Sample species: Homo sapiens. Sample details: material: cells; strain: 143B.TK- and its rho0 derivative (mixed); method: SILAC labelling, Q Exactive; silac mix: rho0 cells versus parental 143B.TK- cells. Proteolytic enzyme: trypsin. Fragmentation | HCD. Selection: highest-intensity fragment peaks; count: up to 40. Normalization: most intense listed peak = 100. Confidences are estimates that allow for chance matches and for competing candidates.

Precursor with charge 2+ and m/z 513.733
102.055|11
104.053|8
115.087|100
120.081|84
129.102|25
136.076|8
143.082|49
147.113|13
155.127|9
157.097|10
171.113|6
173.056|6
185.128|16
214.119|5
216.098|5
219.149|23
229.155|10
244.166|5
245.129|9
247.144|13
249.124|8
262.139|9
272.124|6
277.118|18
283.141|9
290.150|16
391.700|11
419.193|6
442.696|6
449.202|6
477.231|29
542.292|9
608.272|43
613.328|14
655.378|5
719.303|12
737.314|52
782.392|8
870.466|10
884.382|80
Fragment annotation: y1 = 147.113, y2 = 262.139, y4 = 477.231, y5 = 608.272, y6 = 737.314, y7 = 884.382, y7(2+) = 442.696, b1 = 143.082, b2 = 290.150, b3 = 419.193, y1-H2O = 129.102, y6-H2O = 719.303, a1 = 115.087, internal-SQ = 216.098, internal-FE-CO = 249.124, internal-FE = 277.118, imm. E = 102.055, imm. M = 104.053, imm. F = 120.081
Interpretation: [Carbamyl]-VFEMSQDK
Est. probability: 0.99
Other contenders: none
Molecular formula: C43H67N11O16S
Theoretical neutral mass: 1025.4488 Da
Explained intensity: 74%
Bonds covered: 6 of 7
Measured neutral mass: 1025.451 Da